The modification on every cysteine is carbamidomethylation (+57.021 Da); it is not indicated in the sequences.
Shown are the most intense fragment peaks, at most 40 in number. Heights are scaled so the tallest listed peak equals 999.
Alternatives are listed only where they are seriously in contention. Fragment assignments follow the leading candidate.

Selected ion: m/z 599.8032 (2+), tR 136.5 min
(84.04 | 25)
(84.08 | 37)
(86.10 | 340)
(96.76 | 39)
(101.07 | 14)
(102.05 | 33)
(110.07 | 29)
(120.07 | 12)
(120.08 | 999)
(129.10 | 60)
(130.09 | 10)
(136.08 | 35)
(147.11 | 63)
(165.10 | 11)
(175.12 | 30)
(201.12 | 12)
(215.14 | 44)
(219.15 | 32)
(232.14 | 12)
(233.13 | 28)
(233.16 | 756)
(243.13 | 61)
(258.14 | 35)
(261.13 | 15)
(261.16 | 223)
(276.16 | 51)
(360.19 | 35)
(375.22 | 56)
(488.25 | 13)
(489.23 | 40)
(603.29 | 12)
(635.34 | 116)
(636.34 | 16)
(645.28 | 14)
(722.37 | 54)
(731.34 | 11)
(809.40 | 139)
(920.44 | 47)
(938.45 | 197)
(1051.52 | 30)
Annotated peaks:
84.04 immonium E-H2O
84.08 immonium K-NH3
86.10 immonium L/I
102.05 immonium E
120.08 immonium F
129.10 y1-H2O
130.09 y1-NH3
136.08 immonium Y
147.11 y1
215.14 int. LE-CO
233.16 a2
243.13 int. LE
258.14 y2-H2O
261.16 b2
276.16 y2
360.19 int. PYV
375.22 y3
489.23 int. PYVE
635.34 y5
722.37 y6
809.40 y7
920.44 y8-H2O
938.45 y8
1051.52 y9
Peptide: FLESSPYVEK
How sure: 99%
Competing matches: none found
Modified residues: none | Calculated mass: 1197.5918 Da | Precursor error: +0.1 ppm | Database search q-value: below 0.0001 | Order taken from the database: P6-Y7

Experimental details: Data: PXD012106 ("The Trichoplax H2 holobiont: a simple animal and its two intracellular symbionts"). Sampled organism(s): Trichoplax sp. H2. The proteins had been digested by trypsin. Instrument: Q Exactive, HCD.